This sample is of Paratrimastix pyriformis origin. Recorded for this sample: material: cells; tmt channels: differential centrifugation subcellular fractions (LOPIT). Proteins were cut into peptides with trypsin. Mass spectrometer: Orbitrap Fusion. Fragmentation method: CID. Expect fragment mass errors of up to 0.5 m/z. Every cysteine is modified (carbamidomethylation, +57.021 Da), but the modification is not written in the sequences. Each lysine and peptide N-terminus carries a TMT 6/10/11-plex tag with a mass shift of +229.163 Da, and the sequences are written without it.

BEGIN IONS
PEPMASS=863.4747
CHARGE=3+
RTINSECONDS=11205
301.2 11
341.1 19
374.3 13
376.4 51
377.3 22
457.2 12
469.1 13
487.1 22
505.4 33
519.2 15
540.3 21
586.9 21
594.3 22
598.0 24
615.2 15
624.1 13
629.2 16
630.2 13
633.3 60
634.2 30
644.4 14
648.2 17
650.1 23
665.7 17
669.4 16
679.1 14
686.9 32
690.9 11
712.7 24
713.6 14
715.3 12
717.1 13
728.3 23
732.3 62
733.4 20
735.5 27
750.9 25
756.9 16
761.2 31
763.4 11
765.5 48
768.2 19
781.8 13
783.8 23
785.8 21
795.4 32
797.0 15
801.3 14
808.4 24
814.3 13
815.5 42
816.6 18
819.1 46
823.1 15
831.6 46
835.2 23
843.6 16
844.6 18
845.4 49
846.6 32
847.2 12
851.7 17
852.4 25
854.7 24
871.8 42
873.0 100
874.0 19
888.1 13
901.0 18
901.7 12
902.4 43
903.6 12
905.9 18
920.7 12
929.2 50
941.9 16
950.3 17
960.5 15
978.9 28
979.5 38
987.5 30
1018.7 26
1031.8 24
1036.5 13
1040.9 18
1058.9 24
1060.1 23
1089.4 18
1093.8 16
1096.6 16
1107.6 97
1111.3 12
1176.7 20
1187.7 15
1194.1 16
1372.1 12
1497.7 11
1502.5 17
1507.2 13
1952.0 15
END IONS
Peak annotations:
732.3  y4
633.3  y3
376.4  y1
929.2  b15++
845.4  y5
902.4  y6
815.5  b5
505.4  y2
846.6  y5 M+1
634.2  y3 M+1
978.9  b16++
750.9  b11++
808.4  b12++
733.4  y4 M+1
816.6  b5 M+1
665.7  y10++
1187.7  b8
Match: LLMEVGWEALEDAGLVQEK
Estimated confidence: very strong, 99%
Chemical formula: C111[13C]8H192N24[15N]2O35S | Precursor error: +1.9 ppm | Backbone bonds with an ion: 11 of 18 | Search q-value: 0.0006 | Protein's organism: Paratrimastix pyriformis | Stretches of unproven order: L1-V5, G6-E8, L10-E11